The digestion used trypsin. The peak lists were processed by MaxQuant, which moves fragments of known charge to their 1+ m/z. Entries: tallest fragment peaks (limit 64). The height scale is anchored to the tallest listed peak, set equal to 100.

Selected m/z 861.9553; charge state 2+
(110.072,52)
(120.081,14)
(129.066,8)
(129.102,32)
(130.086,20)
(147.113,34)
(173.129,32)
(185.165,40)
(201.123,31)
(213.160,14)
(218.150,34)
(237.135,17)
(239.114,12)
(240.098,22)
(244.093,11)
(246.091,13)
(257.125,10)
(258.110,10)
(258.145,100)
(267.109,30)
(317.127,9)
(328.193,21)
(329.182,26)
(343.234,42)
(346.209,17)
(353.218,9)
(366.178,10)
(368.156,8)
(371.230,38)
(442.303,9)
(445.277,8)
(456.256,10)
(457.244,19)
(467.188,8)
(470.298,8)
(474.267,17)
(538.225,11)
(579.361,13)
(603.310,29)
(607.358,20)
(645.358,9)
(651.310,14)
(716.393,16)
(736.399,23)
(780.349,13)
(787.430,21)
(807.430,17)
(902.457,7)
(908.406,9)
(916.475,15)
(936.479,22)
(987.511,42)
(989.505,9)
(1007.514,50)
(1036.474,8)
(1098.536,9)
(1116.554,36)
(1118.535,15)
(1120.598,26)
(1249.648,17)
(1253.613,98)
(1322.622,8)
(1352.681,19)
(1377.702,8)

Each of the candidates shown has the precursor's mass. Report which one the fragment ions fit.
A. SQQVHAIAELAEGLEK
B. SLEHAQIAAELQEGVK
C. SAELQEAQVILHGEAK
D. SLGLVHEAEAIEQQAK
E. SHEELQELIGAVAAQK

Candidate D.

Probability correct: 99%
Assignments:
258.15 b(3)
1253.61 y(11)
110.07 imm(H)
1007.51 b(10)
343.23 a(4)
987.51 y(9)
185.17 internal LV-CO
371.23 b(4)
1116.55 y(10)
147.11 y(1)
218.15 y(2)
129.10 y(1)-H2O
173.13 a(2)
201.12 b(2)
267.11 internal HE
603.31 y(5)
329.18 y(3)-NH3
1120.60 b(11)
736.40 b(7)
240.10 internal EQ-H2O
936.48 b(9)
787.43 y(7)
130.09 y(1)-NH3
607.36 b(6)
1352.68 y(12)
457.24 y(4)-NH3
346.21 y(3)
474.27 y(4)
1249.65 b(12)
807.43 b(8)
237.14 internal VH
716.39 y(6)
916.48 y(8)
213.16 internal LV
579.36 a(6)
239.11 internal HE-CO
257.13 internal QQ
258.11 internal EQ
456.26 y(4)-H2O
366.18 internal VHE
353.22 b(4)-H2O
442.30 a(5)
1098.54 y(10)-H2O
989.51 b(10)-H2O
467.19 internal HEAE
470.30 b(5)
1377.70 b(13)